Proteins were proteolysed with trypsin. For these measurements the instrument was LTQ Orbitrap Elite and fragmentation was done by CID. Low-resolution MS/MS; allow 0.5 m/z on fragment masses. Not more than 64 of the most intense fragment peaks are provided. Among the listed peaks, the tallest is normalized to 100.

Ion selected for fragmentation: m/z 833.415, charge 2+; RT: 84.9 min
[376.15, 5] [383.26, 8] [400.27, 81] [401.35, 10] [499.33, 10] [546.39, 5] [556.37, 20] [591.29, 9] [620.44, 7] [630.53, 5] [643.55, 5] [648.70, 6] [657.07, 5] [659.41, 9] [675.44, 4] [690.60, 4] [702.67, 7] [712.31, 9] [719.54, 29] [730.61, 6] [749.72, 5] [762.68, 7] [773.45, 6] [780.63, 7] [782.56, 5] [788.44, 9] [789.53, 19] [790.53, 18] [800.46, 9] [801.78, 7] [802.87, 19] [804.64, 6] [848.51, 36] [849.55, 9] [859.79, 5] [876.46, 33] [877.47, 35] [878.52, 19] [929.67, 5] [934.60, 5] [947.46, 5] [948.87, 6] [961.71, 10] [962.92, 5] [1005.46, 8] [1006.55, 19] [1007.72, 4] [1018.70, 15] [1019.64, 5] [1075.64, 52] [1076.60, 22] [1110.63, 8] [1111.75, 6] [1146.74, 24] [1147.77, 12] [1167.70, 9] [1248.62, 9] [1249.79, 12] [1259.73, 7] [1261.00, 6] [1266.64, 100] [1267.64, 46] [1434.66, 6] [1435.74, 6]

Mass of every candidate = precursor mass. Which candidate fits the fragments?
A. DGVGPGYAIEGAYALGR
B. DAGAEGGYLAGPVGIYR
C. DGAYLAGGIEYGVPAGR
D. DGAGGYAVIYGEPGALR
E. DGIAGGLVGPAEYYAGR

C
The b and y ion matches total 2 for A, 2 for B, 19 for C, 2 for D and 2 for E.

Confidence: 99%
Matched peaks: [(383.26, "y4-NH3"), (400.27, "y4"), (401.35, "y4 iso1"), (499.33, "y5"), (556.37, "y6"), (591.29, "b6"), (620.44, "a7"), (719.54, "y7"), (800.46, "b9-H2O"), (848.51, "y8"), (849.55, "y8 iso1"), (947.46, "b10"), (961.71, "y9"), (1018.70, "y10"), (1019.64, "y10 iso1"), (1075.64, "y11"), (1076.60, "y11 iso1"), (1110.63, "b11"), (1111.75, "b11 iso1"), (1146.74, "y12"), (1147.77, "y12 iso1"), (1167.70, "b12"), (1248.62, "b13-H2O"), (1259.73, "y13"), (1266.64, "b13"), (1267.64, "b13 iso1"), (1434.66, "b15"), (1435.74, "b15 iso1")]